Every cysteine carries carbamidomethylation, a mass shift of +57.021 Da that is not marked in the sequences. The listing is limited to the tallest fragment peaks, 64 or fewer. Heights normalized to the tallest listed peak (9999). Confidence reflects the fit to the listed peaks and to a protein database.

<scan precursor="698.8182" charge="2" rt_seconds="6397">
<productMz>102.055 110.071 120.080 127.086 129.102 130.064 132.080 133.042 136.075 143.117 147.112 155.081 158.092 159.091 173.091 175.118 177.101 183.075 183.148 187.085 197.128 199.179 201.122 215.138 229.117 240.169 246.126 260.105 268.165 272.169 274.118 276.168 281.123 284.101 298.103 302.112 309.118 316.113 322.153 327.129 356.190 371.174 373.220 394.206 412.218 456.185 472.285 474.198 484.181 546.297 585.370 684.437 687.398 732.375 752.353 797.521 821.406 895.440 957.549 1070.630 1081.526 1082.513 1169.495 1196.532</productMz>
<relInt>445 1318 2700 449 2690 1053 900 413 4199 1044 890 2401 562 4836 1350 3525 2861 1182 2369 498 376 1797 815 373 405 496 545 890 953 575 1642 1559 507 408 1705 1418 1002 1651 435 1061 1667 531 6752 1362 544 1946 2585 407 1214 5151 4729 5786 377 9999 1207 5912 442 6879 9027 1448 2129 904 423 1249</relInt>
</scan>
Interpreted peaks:
mz,ion
175.12,y1
546.30,y5
732.38,y6
895.44,y7
1081.53,y8
1196.53,y9
316.11,b3
158.09,y1-NH3
183.08,b2-H2O
298.10,b3-H2O
484.18,b4-H2O
102.06,a1
173.09,a2
136.08,immonium Y
159.09,immonium W
Peptide call: EADWYWGNISR, 0.99
Monoisotopic mass: 1395.6208 Da
Error: +0.8 ppm
Bonds covered: 6 of 10
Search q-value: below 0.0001
Protein's organism: Mytilus edulis
Observed mass: 1395.622 Da
Order not shown by the fragments: E1-A2, G7-S10
Apparently also in the isolation window: GDGPICLVLVPTR [z=2] - b4 327.13, y3 373.22, y4 472.29, y5 585.37, y6 684.44, y7 797.52, y8 957.55, y9 1070.63

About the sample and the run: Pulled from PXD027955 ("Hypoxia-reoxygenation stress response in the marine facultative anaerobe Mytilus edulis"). Species of origin: Mytilus edulis. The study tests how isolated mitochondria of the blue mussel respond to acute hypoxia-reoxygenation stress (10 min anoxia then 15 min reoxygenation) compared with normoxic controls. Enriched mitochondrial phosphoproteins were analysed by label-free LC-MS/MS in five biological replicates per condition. The sample: material: digestive gland mitochondria; extract: phosphoprotein enrichment; treatment: normoxic control. The peptides result from digestion with trypsin. MS used: Q Exactive.